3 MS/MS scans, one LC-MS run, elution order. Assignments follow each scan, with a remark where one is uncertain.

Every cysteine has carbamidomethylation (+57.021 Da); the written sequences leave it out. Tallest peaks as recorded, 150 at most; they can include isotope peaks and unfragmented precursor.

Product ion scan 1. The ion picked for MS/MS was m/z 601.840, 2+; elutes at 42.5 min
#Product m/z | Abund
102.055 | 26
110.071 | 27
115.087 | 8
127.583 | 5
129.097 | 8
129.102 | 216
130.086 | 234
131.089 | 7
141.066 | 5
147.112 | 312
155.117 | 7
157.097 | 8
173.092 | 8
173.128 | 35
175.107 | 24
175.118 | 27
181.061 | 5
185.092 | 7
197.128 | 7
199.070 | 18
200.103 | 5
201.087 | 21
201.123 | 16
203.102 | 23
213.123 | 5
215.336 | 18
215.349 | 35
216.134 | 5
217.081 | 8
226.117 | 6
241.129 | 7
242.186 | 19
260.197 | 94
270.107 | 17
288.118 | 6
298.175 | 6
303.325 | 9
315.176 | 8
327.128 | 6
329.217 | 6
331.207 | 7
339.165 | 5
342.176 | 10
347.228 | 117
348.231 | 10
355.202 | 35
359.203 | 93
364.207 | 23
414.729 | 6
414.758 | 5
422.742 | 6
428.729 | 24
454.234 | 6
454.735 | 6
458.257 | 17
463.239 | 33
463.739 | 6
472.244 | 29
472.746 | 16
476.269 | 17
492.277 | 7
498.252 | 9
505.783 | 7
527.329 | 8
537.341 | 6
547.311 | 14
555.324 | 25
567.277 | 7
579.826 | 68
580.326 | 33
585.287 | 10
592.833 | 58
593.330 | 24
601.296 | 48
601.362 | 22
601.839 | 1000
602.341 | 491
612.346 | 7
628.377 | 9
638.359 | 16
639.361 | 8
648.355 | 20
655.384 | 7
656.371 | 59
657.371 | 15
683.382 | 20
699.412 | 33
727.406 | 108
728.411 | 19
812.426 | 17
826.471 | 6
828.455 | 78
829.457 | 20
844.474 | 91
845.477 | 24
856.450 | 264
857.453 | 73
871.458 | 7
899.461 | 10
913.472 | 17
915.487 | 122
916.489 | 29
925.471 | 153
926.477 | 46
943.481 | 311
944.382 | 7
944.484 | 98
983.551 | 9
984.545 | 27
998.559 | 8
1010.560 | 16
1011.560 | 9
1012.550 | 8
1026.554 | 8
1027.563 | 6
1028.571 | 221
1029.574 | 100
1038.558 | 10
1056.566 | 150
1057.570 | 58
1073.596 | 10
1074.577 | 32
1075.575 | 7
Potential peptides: no reliable match
Measured neutral mass: 1201.665 Da

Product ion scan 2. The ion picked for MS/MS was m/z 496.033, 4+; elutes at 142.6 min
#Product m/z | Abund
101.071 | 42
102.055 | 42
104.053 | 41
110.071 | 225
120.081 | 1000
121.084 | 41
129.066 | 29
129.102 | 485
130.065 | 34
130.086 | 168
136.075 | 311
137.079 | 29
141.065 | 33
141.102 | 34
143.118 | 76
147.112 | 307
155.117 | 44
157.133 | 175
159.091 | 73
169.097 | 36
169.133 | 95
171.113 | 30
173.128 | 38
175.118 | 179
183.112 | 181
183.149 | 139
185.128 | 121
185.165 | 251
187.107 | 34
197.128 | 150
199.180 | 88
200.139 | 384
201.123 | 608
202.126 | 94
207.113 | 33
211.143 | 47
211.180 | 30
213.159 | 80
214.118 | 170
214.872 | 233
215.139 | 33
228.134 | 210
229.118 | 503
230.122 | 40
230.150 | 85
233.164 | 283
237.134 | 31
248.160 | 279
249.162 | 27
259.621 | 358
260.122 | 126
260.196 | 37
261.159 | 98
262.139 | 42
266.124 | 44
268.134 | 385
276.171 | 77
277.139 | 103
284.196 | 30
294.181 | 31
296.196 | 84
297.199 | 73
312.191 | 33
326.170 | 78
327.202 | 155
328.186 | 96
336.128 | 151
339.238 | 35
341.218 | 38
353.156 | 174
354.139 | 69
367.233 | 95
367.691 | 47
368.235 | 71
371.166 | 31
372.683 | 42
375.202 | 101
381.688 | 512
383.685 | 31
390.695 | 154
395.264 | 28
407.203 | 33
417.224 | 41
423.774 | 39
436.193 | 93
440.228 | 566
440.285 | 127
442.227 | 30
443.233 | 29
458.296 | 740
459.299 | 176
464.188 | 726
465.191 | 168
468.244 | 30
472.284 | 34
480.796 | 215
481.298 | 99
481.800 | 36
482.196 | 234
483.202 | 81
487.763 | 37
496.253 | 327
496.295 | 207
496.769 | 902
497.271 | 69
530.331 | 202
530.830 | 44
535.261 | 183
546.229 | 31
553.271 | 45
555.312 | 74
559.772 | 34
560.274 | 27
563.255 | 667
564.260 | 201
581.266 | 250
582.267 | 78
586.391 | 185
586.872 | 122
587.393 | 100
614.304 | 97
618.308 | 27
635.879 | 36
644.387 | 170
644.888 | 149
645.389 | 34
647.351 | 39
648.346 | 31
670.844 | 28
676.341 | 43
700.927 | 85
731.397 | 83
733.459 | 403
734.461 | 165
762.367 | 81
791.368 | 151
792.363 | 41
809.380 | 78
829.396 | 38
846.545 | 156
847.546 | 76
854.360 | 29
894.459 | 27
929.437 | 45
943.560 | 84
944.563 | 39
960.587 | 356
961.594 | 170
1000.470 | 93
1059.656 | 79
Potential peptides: none found
Measured neutral mass: 1980.103 Da

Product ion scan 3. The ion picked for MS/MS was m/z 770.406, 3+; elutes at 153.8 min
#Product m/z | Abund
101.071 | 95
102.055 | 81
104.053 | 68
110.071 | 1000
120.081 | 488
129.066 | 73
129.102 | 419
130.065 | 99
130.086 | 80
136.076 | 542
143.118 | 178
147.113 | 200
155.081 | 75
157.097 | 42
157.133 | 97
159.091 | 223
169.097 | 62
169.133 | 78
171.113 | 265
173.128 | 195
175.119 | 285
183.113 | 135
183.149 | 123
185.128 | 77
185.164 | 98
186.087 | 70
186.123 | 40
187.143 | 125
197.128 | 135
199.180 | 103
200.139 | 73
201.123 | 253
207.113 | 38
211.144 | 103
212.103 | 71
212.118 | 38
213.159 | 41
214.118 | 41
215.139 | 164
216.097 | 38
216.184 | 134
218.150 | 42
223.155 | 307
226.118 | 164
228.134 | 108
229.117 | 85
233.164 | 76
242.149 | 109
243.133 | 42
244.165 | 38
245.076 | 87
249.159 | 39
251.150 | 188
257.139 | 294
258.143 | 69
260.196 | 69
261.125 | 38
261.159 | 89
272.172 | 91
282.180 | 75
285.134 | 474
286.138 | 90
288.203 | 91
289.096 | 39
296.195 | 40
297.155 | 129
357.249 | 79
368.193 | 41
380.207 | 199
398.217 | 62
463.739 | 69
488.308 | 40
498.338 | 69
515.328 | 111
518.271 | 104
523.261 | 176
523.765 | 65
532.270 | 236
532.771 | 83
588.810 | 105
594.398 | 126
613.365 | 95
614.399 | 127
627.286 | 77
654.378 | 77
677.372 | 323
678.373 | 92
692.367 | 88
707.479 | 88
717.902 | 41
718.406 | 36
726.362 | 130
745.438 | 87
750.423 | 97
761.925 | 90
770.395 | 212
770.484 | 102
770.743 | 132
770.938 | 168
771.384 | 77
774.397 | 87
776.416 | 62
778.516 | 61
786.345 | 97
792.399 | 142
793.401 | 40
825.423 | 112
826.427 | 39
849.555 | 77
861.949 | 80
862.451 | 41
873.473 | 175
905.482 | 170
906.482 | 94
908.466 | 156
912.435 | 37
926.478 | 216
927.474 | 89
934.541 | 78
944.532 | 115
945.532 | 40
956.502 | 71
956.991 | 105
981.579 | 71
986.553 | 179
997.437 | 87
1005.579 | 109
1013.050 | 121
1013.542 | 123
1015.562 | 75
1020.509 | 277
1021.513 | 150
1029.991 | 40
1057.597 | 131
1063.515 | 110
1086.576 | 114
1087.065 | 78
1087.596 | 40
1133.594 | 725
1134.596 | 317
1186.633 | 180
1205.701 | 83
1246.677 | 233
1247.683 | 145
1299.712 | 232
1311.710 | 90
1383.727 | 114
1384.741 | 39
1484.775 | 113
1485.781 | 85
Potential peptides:
#1 HFINN(deam)VVTHILDLDFQNIR - speculative, 35%
#2 HFLNN(deam)VVTHILDLDFQNIR - speculative, 35%
#3 HFIN(deam)NVVTHILDLDFQNIR - speculative, 25%
Measured neutral mass: 2308.196 Da
Ions assigned, taking the likeliest candidate:
imm(Q): 101.071
imm(H): 110.071
imm(F): 120.081
int. VT-CO: 173.128
y1: 175.119
int. VT-H2O: 183.113
int. IN-CO: 200.139
int. VT: 201.123
int. HI-CO: 223.155
int. IN: 228.134
int. LD: 229.117
int. FI-CO: 233.164
int. HI: 251.150
a2: 257.139
a2 13C: 258.143
int. FI: 261.159
b2: 285.134
b2 13C: 286.138
y2: 288.203
b3-H2O: 380.207
b3: 398.217
b8²⁺: 463.739
b9-H2O²⁺: 523.261
b9-H2O²⁺ 13C: 523.765
b9²⁺: 532.270
b9²⁺ 13C: 532.771
b10²⁺: 588.810
b5: 627.286
y5: 677.372
y5 13C: 678.373
y11²⁺: 692.367
b6: 726.362
y6: 792.399
y6 13C: 793.401
b7: 825.423
b7 13C: 826.427
y7: 905.482
y7 13C: 906.482
b8-H2O: 908.466
b8: 926.478
b8 13C: 927.474
y16²⁺: 956.502
y17²⁺: 1013.050
y8: 1020.509
y8 13C: 1021.513
y18²⁺: 1086.576
y9: 1133.594
y9 13C: 1134.596
y10: 1246.677
y10 13C: 1247.683
y11: 1383.727
y11 13C: 1384.741
y12: 1484.775
y12 13C: 1485.781

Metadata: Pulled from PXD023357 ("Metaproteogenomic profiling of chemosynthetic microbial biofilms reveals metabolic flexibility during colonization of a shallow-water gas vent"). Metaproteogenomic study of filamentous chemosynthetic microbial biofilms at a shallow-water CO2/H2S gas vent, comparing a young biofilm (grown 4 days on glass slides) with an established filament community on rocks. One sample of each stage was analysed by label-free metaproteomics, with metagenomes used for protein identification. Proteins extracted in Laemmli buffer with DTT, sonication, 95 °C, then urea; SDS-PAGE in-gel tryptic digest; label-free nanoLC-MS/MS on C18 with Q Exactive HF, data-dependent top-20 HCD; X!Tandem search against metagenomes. Recorded for this sample: organism: microbial mat metagenome (Epsilon- and Gammaproteobacteria); material: filamentous microbial biofilm; setting: shallow-water marine gas vent, about 3 m depth; extract: total protein, Laemmli buffer and urea, in-gel trypsin digest; method: label-free nanoLC-MS/MS, C18, Q Exactive HF, data-dependent acquisition. Protease used: trypsin.